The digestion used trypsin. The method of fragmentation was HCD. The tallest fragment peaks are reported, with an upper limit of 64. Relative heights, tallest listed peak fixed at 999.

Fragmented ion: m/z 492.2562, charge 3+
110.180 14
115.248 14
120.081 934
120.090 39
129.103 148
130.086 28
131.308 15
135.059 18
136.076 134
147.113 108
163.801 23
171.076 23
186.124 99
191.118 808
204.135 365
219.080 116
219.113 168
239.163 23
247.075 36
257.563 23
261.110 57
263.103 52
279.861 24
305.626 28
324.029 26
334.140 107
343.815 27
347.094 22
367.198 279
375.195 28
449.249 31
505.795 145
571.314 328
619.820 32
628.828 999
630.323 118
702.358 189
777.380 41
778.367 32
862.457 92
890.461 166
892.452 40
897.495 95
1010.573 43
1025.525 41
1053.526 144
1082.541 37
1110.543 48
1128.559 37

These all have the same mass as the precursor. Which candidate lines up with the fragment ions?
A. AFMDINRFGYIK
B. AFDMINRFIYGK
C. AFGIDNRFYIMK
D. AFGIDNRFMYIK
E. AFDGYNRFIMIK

Select B (AFDMINRFIYGK). Matched fragment ions of the b and y series: 8 for A, 12 for B, 4 for C, 4 for D and 6 for E.

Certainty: 99%
Ion assignments:
| m/z | ion |
|---|---|
| 120.081 | F immonium |
| 129.103 | y1-H2O |
| 130.086 | y1-NH3 |
| 136.076 | Y immonium |
| 147.113 | y1 |
| 186.124 | y2-H2O |
| 191.118 | a2 |
| 204.135 | y2 |
| 219.080 | int(DM-CO) |
| 219.113 | b2 |
| 247.075 | int(DM) |
| 263.103 | int(FD) |
| 334.140 | b3 |
| 367.198 | y3 |
| 449.249 | y7²⁺ |
| 505.795 | y8²⁺ |
| 571.314 | y9²⁺ |
| 619.820 | y10-H2O²⁺ |
| 628.828 | y10²⁺ |
| 702.358 | y11²⁺ |
| 897.495 | y7 |
| 1010.573 | y8 |